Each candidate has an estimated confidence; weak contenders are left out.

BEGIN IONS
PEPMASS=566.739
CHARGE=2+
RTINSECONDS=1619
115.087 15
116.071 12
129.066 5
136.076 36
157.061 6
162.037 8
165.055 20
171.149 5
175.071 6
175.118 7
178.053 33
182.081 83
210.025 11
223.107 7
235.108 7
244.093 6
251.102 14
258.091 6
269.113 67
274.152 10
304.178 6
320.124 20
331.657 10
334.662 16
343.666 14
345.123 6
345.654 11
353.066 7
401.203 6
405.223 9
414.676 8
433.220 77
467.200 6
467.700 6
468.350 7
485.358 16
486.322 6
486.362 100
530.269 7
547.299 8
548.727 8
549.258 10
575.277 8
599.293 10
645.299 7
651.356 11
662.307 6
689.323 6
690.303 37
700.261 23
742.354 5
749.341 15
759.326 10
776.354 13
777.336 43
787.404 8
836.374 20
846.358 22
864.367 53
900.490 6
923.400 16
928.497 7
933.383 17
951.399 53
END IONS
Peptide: RFEPC[+57.0215]SSSY
Estimated confidence: 99%
Modifications: carbamidomethylation on C5
Source protein: Keratinocyte proline-rich protein (KPRP, Q5T749)
Location: 274-282
Neutral mass: 1131.463 Da
Explained peaks:
136.076	imm(Y)
157.061	internal SS-H2O
175.071	internal SS
182.081	y(1)
251.102	y(2)-H2O
258.091	internal PC[+57.0215]
269.113	y(2)
304.178	b(2)
345.123	internal PC[+57.0215]S
345.654	b(5)++
405.223	a(3)
433.220	b(3)
467.200	b(8)-H2O++
467.700	b(8)-H2O++ isotope
530.269	b(4)
662.307	a(5)
690.303	b(5)
700.261	y(6)
749.341	a(6)
759.326	b(6)-H2O
777.336	b(6)
836.374	a(7)
846.358	b(7)-H2O
864.367	b(7)
923.400	a(8)
933.383	b(8)-H2O
951.399	b(8)

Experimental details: Sample: Homo sapiens. Conditions of this sample: strain: HEK293; material: immunoprecipitated FLAG-DVL3 gel band from cells; genotype: FLAG-DVL3 overexpression; extract: in-gel trypsin/chymotrypsin digest, unenriched; method: nanoLC-MS/MS DDA HCD, 65 min gradient. The peptides result from digestion with trypsin. The technique used to fragment the peptides was HCD.